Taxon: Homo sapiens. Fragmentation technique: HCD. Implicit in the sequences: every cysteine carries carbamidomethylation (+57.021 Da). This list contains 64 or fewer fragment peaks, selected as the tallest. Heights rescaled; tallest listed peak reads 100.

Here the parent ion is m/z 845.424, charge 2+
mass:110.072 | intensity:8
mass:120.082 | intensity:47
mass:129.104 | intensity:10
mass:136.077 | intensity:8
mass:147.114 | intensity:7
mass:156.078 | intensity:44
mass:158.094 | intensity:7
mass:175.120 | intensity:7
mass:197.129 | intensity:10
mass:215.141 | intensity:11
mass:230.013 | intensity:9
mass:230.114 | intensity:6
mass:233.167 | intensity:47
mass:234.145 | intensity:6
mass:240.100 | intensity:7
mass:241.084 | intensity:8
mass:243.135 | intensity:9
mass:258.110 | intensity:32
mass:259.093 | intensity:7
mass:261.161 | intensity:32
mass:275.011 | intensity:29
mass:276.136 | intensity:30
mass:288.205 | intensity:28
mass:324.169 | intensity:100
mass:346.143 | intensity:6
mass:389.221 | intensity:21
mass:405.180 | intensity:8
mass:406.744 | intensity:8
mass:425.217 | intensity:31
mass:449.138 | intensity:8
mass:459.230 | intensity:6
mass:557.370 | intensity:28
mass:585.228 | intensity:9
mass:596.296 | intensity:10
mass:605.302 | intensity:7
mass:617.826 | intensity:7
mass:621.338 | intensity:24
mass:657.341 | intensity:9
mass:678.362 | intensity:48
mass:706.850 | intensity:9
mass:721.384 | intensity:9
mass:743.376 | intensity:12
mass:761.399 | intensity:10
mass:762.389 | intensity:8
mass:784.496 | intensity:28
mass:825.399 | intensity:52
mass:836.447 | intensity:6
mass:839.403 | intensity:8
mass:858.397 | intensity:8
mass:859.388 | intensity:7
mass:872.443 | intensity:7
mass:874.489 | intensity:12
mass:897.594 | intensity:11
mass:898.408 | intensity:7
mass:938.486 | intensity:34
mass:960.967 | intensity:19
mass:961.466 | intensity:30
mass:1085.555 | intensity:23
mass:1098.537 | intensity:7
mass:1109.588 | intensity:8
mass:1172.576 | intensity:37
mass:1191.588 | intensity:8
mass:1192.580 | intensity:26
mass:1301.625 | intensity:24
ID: IFQESFIM[Oxidation]GPVTPAH, secure, 99%
PTMs: oxidation on M8; Formula: C78H116N18O22S; Explained intensity: 60%; From protein: Killer cell immunoglobulin-like receptor 3DL2 (KIR3DL2, P43630); Observed mass: 1688.833 Da
Peak annotations: 110.07 imm. H; 120.08 imm. F; 156.08 y1; 197.13 internal-PV; 230.11 internal-QE-CO; 233.17 a2; 240.10 internal-QE-H2O; 258.11 internal-QE; 261.16 b2; 276.14 internal-FQ; 324.17 y3; 389.22 b3; 405.18 internal-FQE; 425.22 y4; 605.30 b5; 621.34 y6; 678.36 y7; 761.40 y8-CH4SO; 825.40 y8; 874.49 y9-CH4SO; 938.49 y9; 1085.56 y10; 1172.58 y11; 1301.63 y12